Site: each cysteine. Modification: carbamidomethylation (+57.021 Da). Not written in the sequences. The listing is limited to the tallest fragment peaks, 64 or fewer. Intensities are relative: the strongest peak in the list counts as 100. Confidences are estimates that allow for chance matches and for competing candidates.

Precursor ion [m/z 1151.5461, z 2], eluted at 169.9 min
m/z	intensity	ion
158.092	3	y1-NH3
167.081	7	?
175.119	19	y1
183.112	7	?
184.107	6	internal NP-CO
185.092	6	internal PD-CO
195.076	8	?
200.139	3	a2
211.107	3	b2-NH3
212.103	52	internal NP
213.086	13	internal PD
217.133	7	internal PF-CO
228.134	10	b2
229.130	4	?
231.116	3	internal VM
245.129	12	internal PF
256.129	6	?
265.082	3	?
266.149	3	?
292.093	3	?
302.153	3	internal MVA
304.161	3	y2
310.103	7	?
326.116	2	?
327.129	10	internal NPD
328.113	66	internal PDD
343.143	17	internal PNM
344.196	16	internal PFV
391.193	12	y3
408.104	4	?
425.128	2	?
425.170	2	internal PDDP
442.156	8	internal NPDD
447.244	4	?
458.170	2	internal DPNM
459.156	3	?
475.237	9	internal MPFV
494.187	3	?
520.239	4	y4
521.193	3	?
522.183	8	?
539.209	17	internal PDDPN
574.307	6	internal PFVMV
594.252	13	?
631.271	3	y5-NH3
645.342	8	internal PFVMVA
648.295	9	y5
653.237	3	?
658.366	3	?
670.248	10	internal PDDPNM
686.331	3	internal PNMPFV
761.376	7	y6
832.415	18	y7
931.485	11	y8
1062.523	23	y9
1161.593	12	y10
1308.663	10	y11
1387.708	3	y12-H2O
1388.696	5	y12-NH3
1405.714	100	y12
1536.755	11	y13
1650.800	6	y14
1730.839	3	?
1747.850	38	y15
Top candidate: INPDDPNMPFVMVAIQESER - 0.99
Modified residues: none
Molecular formula: C99H156N26O33S2
Theoretical neutral mass: 2301.0770 Da
Precursor error: +0.3 ppm
Intensity explained: 86%
Bond coverage: 16 of 19
Measured neutral mass: 2301.078 Da

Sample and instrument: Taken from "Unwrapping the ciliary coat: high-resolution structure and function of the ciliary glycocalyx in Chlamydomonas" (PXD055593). Sampled organism(s): Chlamydomonas reinhardtii. Protease used: trypsin. Precursors were fragmented using HCD; instrument: Q Exactive HF.